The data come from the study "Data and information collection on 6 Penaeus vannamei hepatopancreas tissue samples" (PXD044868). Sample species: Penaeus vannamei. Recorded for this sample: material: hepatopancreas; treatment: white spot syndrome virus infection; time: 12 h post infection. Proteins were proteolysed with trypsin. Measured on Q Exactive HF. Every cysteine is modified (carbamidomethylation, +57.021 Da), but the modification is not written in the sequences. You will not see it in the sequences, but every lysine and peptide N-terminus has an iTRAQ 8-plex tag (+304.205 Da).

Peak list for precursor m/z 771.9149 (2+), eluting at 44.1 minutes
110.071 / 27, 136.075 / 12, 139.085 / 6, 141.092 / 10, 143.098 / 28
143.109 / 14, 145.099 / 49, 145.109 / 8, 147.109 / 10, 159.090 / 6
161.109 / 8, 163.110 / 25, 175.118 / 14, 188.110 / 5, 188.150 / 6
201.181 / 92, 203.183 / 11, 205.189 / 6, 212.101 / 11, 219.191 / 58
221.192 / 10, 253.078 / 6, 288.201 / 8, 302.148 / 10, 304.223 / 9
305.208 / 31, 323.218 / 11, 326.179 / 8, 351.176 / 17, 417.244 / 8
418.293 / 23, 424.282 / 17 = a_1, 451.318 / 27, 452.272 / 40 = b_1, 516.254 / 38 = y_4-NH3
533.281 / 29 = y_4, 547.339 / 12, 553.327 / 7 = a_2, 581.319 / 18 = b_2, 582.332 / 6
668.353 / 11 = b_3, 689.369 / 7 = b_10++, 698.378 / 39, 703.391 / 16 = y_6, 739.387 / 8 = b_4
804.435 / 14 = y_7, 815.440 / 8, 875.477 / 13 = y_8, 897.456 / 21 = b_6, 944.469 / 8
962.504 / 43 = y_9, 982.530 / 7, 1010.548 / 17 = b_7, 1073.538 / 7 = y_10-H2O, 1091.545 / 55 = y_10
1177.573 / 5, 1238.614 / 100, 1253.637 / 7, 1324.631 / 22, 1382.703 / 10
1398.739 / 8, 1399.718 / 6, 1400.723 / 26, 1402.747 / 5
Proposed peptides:
1. FESATGLPNRF (0.50)
2. FESATGIPNRF (0.50)